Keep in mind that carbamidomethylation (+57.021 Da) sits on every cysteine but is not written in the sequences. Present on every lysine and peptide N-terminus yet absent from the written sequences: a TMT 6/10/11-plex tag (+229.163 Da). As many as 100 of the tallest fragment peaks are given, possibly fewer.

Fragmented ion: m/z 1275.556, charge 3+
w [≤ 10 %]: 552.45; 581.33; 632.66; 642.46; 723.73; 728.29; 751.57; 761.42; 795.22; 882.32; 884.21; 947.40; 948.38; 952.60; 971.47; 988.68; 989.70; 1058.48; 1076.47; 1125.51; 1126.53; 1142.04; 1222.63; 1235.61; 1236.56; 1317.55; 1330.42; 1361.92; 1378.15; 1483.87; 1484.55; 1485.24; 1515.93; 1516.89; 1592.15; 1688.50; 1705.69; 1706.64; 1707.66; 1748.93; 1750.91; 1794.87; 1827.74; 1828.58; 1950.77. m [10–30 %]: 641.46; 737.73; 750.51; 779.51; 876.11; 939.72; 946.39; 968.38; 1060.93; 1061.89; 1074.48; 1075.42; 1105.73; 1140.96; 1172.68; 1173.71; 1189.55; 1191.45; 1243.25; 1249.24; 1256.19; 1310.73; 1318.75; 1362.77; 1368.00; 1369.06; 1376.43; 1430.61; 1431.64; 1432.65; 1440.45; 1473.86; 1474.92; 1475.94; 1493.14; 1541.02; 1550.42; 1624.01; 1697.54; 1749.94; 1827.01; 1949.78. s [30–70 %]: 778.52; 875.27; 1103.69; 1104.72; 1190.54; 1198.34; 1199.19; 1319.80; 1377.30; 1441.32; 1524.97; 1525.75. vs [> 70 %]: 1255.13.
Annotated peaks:
ion	m/z
b8++	552.45
y5	581.33
b9++	632.66
b4	641.46
b4 M+1	642.46
y6	728.29
b11++	737.73
a5	750.51
b5-NH3	761.42
b5	778.52
b5 M+1	779.51
b13++	875.27
y8	946.39
y8 M+1	947.40
b7	988.68
b17++	1060.93
y9	1074.48
b8	1103.69
b8 M+1	1104.72
b18++	1140.96
y10	1189.55
b19++	1198.34
y11	1317.55
b21++	1318.75
y23++	1361.92
b22++	1376.43
y12	1430.61
b23++	1440.45
b11	1473.86
y25++	1475.94
b24++	1483.87
y14	1705.69
y14 M+1	1706.64
b13	1748.93
b13 M+1	1749.94
Matches:
  LLANHPLDCPICDQGGECDLQDQSMM(ox)FGSDR - very likely, 85%
  LLANHPLDCPICDQGGECDLQDQSM(ox)MFGSDR - long shot, 15%
Localization is not certain.
Modified residues: oxidation on M26 | Matched intensity: 35% | Bond coverage: 18 of 30 | Protein match: NADH-ubiquinone oxidoreductase 75 kDa subunit, mitochondrial (Ndufs1, Q91VD9) | Species: Mus musculus | Neutral mass: 3823.646 Da | Order taken from the database: L1-N4, P10-I11, C12-D13, Q14-E17, F27-R31

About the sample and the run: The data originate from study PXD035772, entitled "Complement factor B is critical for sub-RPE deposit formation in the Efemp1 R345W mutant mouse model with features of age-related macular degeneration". This one is from Mus musculus. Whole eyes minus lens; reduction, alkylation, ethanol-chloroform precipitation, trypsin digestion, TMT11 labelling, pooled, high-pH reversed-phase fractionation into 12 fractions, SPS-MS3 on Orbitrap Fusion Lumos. Protein cleavage by trypsin. Precursors were fragmented using CID; instrument: Orbitrap Fusion Lumos. Low-resolution MS/MS; allow 0.5 m/z on fragment masses.